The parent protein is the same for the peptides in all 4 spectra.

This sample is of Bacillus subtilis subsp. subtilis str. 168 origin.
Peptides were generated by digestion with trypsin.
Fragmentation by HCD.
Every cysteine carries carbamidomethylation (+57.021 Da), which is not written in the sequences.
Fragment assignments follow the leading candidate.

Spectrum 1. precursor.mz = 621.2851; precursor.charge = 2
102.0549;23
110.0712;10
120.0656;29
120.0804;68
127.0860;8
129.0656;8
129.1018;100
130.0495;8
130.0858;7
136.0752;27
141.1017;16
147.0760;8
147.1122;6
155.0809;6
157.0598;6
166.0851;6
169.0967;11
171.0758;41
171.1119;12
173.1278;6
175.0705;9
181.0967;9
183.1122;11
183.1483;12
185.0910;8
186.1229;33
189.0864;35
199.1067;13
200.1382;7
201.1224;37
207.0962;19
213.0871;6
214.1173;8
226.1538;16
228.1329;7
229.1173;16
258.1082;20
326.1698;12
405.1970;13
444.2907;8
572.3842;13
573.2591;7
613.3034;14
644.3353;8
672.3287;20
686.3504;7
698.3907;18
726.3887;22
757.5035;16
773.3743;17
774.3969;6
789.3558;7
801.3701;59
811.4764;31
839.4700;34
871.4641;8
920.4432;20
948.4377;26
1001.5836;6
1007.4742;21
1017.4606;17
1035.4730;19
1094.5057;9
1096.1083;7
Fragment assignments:
y1 +T: 120.0656
y2 +S: 207.0962
b2 +DL: 229.1173
b6: 672.3287
b7 +E: 801.3701
b8 +F: 948.4377
b9 +S: 1035.4730
y1-18: 102.0549
y2-18: 189.0864
b9-18: 1017.4606
a2: 201.1224
a6: 644.3353
a7: 773.3743
a8: 920.4432
a9: 1007.4742
imm F: 120.0804
What it could be:
#1 DLARSEEFSST 0.99

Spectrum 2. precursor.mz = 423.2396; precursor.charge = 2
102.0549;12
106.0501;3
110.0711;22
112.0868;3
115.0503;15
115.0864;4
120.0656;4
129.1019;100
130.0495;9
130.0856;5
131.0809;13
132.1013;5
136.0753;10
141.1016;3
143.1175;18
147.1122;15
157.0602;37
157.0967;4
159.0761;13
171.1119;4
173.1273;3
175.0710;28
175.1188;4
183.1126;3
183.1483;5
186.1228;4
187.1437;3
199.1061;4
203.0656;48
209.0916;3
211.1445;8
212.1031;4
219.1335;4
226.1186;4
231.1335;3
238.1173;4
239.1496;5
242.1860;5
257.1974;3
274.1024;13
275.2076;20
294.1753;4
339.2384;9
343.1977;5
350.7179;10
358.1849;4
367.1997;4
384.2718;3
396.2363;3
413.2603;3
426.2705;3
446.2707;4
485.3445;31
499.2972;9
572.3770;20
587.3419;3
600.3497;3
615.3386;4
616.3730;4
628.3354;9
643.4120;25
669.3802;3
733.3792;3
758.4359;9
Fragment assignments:
y1 +K: 147.1122
y2 +K: 275.2076
y4 +PL: 485.3445
y5 +S: 572.3770
y6 +A: 643.4120
y7 +D: 758.4359
b2 +SD: 203.0656
b3 +A: 274.1024
y1-18: 129.1019
y1-17: 130.0856
y2-18: 257.1974
a2: 175.0710
int. PLK: 339.2384
int. SPLK: 426.2705
What it could be:
#1 SDASPLKK 0.99

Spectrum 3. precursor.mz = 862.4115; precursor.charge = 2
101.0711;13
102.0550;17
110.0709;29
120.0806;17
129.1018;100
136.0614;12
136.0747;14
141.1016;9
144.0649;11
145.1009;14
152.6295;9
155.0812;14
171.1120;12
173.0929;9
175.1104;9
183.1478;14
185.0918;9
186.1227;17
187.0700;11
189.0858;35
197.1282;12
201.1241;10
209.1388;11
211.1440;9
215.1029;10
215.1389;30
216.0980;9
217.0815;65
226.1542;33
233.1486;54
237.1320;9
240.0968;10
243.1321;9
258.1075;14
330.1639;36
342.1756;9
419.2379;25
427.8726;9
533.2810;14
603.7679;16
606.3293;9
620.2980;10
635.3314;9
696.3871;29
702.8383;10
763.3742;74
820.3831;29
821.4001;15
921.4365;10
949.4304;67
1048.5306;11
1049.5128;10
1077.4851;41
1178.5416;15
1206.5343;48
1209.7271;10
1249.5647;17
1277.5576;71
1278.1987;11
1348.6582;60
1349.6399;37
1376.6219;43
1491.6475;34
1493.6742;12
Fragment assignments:
y2 +TL: 233.1486
b3 +RYV: 419.2379
b4 +N: 533.2810
b6 +TE: 763.3742
b7 +G: 820.3831
b8 +E: 949.4304
b9 +Q: 1077.4851
b10 +E: 1206.5343
b10^2: 603.7679
b11 +A: 1277.5576
b12 +V: 1376.6219
b13 +D: 1491.6475
y2-18: 215.1389
y3-18: 330.1639
a8: 921.4365
a10: 1178.5416
a11: 1249.5647
int. AV: 171.1120
int. EG: 187.0700
int. DT-28: 189.0858
int. VD: 215.1029
int. NT: 216.0980
int. DT: 217.0815
int. EQ-18: 240.0968
int. EQ: 258.1075
imm Q: 101.0711
imm E: 102.0550
imm Y: 136.0747
What it could be:
#1 RYVNTEGEQEAVDTL 0.99

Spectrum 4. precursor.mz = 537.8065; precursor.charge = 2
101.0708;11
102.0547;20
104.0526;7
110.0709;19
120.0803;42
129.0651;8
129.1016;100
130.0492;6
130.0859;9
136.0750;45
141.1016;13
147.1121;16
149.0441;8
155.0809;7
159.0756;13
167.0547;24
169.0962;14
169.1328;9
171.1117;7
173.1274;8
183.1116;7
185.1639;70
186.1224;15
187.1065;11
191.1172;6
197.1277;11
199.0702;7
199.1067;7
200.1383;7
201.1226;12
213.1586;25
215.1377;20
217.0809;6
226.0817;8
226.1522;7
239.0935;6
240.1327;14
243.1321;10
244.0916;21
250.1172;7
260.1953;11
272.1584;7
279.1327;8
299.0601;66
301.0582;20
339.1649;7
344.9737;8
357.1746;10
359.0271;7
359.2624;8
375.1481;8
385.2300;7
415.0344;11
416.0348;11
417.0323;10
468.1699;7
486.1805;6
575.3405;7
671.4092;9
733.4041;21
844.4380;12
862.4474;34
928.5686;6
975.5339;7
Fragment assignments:
y1 +K: 147.1121
y2 +L: 260.1953
y3 +V: 359.2624
y5 +TD: 575.3405
y7 +SA: 733.4041
y8 +E: 862.4474
y9 +L: 975.5339
b2 +VL: 213.1586
y1-18: 129.1016
y1-17: 130.0859
y8-18: 844.4380
a2: 185.1639
int. SATD: 375.1481
imm E: 102.0547
What it could be:
#1 VLESATDVLK 0.99

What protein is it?
3-isopropylmalate dehydrogenase (leuB, P05645).

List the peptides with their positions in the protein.
VLESATDVLK (17-26), SDASPLKK (115-122), RYVNTEGEQEAVDTL (148-162), DLARSEEFSST (335-345).

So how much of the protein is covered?
The sequence coverage is 44 of 365 residues, equal to 12%.